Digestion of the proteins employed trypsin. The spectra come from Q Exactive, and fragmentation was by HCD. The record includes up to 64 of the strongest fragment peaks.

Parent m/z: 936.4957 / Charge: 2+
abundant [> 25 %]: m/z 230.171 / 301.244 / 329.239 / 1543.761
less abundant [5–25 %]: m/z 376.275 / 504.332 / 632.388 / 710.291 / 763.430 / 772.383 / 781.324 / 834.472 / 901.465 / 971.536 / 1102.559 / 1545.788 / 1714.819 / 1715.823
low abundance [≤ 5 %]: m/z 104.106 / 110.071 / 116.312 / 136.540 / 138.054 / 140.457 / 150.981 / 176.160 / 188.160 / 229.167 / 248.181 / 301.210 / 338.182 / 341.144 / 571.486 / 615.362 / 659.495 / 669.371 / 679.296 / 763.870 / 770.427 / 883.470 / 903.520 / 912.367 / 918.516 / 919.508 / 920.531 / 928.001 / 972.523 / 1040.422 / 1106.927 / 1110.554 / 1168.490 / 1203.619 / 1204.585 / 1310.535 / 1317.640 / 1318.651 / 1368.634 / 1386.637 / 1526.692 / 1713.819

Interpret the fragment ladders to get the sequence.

The 2+ precursor ion, m/z 936.4957, has neutral mass 1870.977 Da.

The y series goes from the C-terminus, and its starting value is water plus a proton (19.018):
y1 376.275: +357.257 = K(+229.16)
y2 504.332: +128.057 = Q
y3 632.388: +128.056 = Q
y4 763.430: +131.042 = M
y5 834.472: +71.042 = A
y6 971.536: +137.064 = H
y7 1102.559: +131.023 = M
y8 1203.619: +101.060 = T
y 1543.761: +340.142 = a gap that this step does not resolve
Between the last y ion and the whole peptide (MH+): 328.22 = V with the terminal +229.16

The b series goes from the N-terminus, and its starting value is a proton (1.007):
b1 329.239: +328.232 = V with the terminal +229.16
b 669.371: +340.132 = a gap that this step does not resolve
b 770.427: +101.056 = T
b 901.465: +131.038 = M

Sequence with mass gaps: (+229.16)-V(340.132 Da)TMHAMQQK(+229.16).

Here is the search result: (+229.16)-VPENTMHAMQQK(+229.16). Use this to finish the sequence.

340.132: PEN, 340.138 by calculation
Peptide mass: 1870.980 Da (calculated).

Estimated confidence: confident
Ions assigned:
y1 +K(+229.16): 376.275
y2 +Q: 504.332
y3 +Q: 632.388
y4 +M: 763.430
y5 +A: 834.472
y6 +H: 971.536
y7 +M: 1102.559
y8 +T: 1203.619
y9 +N: 1317.640
y11 +PE: 1543.761
y11++: 772.383
b1 +(+229.16)-V: 329.239
b4 +PEN: 669.371
b5 +T: 770.427
b6 +M: 901.465
b10: 1368.634
y3-NH3: 615.362
y11-NH3++: 763.870
b6-H2O: 883.470
a1: 301.244
precursor-NH3++: 928.001
internal PEN: 341.144
internal PENTMH: 710.291
imm(H): 110.071
cleaved tag: 230.171
y9 M+1: 1318.651